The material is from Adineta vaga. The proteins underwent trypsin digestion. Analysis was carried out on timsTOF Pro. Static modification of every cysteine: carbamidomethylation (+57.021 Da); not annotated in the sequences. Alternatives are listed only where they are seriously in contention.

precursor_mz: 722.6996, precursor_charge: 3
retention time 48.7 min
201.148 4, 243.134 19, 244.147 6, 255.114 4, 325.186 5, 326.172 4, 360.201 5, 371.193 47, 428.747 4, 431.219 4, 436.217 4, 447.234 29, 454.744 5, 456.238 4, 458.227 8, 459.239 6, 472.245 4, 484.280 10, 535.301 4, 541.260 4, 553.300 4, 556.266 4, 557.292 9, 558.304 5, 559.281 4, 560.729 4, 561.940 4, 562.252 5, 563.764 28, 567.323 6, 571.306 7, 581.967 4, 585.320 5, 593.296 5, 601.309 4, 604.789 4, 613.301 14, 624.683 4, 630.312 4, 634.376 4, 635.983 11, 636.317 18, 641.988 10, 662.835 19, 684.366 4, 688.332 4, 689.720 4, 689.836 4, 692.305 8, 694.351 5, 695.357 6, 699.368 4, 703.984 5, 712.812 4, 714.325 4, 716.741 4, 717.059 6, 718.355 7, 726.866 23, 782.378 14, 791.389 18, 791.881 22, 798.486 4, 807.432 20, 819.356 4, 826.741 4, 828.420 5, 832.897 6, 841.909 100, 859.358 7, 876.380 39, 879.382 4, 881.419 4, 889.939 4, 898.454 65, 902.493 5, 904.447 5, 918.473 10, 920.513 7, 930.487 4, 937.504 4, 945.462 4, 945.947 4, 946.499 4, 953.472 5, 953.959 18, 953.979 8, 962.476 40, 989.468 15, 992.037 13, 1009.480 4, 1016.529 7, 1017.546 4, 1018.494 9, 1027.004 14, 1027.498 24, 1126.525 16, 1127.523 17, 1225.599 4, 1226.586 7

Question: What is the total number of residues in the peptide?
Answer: Residue count: 19.

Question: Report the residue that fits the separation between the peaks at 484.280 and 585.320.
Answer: Delta = 101.040; match: threonine (T) (residue mass 101.048).

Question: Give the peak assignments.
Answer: y(3) +ANR 360.201 | y(4) +S 447.234 | y(5) +D 562.252 | y(7) +QE 819.356 | y(8) +G 876.380 | y(9) +I 989.468 | y(10) +H 1126.525 | y(10)++ 563.764 | y(11) +V 1225.599 | y(11)++ 613.301 | y(12)++ +V 662.835 | y(13)++ +Q 726.866 | y(14)++ +E 791.389 | y(15)++ +T 841.909 | y(16)++ +I 898.454 | y(17)++ +Q 962.476 | y(17)+++ 641.988 | y(18)++ +E 1027.004 | b(2) +LE 243.134 | b(3) +Q 371.193 | b(4) +I 484.280 | b(5) +T 585.320 | y(8)-NH3 859.358 | y(11)-NH3++ 604.789 | y(13)-NH3++ 718.355 | y(14)-H2O++ 782.378 | y(15)-H2O++ 832.897 | y(16)-NH3++ 889.939 | y(17)-H2O++ 953.472 | y(17)-NH3++ 953.959 | y(18)-NH3++ 1018.494 | b(5)-H2O 567.323 | internal TEQV 458.227 | y(17)-H2O++ iso1 953.979 | y(18)++ iso1 1027.498 | y(10) iso1 1127.523

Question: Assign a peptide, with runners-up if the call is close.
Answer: LEQITEQVVHIGQEDSANR, probability 0.99